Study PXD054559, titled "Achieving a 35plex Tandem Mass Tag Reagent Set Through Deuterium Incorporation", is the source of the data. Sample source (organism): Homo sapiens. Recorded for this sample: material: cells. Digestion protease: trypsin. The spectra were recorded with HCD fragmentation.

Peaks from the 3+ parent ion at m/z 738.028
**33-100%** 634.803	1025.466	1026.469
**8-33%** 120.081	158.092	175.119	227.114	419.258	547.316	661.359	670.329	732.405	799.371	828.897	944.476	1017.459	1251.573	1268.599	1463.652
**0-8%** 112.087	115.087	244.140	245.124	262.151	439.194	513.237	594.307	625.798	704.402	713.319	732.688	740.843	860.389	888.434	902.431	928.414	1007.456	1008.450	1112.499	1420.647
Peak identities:
175.119	y1 +R
262.151	y2 +S
670.329	y5 +NFF
799.371	y6 +E
928.414	y7 +E
1025.466	y8 +P
513.237	y8^2
1268.599	y10 +SR
634.803	y10^2
740.843	y12^2 +PD
419.258	b1 +[+304.2071]-N
547.316	b2 +Q
661.359	b3 +N
944.476	b6 +APD
594.307	b8^2 +SR
828.897	b12^2
902.431	b13^2 +F
158.092	y1-17
244.140	y2-18
245.124	y2-17
1007.456	y8-18
1008.450	y8-17
1251.573	y10-17
625.798	y10-18^2
1463.652	y12-17
112.087	imm. R-17
120.081	imm. F
1026.469	y8+i
Interpretation: [+304.2071]-NQNAPDSRPEENFFSR, 99%
PTMs: a TMTpro tag on the N-terminus
Elemental formula: C88[13C]7H143N27[15N]2O32
Monoisotopic mass: 2211.0629 Da
Matched intensity: 86%
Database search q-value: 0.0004
Protein: Regulator of nonsense transcripts 2 (UPF2, Q9HAU5)
Protein positions: 148-163
Order taken from the database: P5-D6, S7-R8